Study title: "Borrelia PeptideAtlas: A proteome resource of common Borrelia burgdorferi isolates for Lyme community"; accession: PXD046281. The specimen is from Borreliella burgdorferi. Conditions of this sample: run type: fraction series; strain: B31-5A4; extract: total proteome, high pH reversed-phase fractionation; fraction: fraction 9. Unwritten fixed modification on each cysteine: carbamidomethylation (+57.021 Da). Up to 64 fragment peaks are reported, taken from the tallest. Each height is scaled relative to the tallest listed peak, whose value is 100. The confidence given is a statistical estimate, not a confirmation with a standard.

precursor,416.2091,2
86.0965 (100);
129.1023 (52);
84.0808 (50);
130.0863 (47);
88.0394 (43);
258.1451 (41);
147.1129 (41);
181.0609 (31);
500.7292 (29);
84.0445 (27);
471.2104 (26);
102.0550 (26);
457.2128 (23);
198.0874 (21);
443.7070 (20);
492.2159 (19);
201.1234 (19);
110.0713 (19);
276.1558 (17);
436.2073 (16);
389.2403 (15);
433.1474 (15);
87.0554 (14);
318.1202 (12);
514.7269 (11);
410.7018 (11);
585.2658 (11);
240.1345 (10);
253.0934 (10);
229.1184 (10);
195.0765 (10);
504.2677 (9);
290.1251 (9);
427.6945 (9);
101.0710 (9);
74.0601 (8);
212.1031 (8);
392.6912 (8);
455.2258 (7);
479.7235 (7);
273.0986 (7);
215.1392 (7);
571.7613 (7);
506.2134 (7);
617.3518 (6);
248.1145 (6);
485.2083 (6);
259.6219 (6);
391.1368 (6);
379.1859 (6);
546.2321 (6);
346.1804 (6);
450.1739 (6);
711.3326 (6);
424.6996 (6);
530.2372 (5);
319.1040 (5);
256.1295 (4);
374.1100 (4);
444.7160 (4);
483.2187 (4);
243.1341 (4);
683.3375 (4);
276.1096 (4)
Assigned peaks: imm K-NH3 at 84.0808; imm L/I at 86.0965; y1-H2O at 129.1023; y1-NH3 at 130.0863; y1 at 147.1129; b2 at 201.1234; b3-H2O at 240.1345; b3 at 258.1451; y3-H2O at 485.2083
Leading candidate: SIGAIY[+79.9663]K, 75%; else S[+79.9663]IGAIYK, 20%
Observed mass: 830.404 Da